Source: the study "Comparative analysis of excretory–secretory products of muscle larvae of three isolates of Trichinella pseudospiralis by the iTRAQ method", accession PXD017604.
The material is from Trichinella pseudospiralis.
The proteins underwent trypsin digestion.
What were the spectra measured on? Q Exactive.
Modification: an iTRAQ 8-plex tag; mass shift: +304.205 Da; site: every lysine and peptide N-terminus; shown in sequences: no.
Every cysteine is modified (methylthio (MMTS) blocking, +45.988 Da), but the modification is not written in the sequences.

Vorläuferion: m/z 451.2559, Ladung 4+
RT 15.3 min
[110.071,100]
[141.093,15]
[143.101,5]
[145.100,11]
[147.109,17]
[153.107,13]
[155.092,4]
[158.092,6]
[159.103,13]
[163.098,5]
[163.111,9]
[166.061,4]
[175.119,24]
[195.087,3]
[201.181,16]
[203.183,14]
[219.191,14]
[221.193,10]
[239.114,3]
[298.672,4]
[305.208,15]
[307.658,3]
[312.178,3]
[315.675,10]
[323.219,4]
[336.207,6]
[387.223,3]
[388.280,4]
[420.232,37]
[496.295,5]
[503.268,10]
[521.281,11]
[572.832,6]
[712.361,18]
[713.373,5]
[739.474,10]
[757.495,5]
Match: DTHKSEIAHR (confident, 99%)
Molecular formula: C63[13C]14H128N24[15N]2O23
Precursor error: -6.2 ppm
Cleavages seen: 7 of 9
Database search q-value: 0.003
Protein's organism: Bos taurus
Fragment ions:
  110.071 H immonium
  420.232 b1
  175.119 y1
  712.361 y6
  305.208 whole tag
  521.281 b2
  503.268 b2-18
  572.832 y7^2
  158.092 y1-17
  496.295 y4
  312.178 y2